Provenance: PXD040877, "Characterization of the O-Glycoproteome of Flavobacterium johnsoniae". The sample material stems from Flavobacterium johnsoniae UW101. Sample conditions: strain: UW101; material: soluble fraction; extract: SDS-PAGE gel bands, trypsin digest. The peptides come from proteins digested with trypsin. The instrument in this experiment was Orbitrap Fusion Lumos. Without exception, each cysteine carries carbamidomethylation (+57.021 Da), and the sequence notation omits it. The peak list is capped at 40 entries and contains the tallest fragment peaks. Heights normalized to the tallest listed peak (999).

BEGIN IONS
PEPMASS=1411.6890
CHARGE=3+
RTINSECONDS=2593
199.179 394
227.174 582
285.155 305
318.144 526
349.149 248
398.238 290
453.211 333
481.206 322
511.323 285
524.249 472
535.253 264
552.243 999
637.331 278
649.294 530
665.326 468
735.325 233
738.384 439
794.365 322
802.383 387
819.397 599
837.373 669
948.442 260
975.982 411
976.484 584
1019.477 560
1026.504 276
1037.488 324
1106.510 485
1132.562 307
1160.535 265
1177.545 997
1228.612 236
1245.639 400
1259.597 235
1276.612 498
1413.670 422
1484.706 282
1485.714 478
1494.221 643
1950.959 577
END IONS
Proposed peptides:
* ILVNAYNETNIPGYYAIGDVTPGQALAHVASAEGINCVEK selected as M+1 - 0.80
Measured neutral mass: 4232.045 Da (M+1 peak)
Fragment assignments:
| m/z | ion |
|---|---|
| 199.179 | a2 |
| 227.174 | b2 |
| 285.155 | int(VNA) |
| 318.144 | int(PGY) |
| 349.149 | int(NAY) |
| 398.238 | int(LVNA) |
| 481.206 | int(PGYY) |
| 511.323 | b5 |
| 535.253 | y4 |
| 552.243 | int(PGYYA) |
| 649.294 | y5 |
| 665.326 | int(PGYYAI) |
| 819.397 | y7 |
| 948.442 | y8 |
| 975.982 | y19²⁺ |
| 976.484 | y19²⁺ M+1 |
| 1019.477 | y9 |
| 1026.504 | y20²⁺ |
| 1106.510 | y10 |
| 1132.562 | b10 |
| 1177.545 | y11 |
| 1228.612 | b11-NH3 |
| 1245.639 | b11 |
| 1259.597 | y12-NH3 |
| 1276.612 | y12 |
| 1413.670 | y13 |
| 1484.706 | y14 |
| 1485.714 | y29-NH3²⁺ |
| 1494.221 | y29²⁺ |
| 1950.959 | y19 |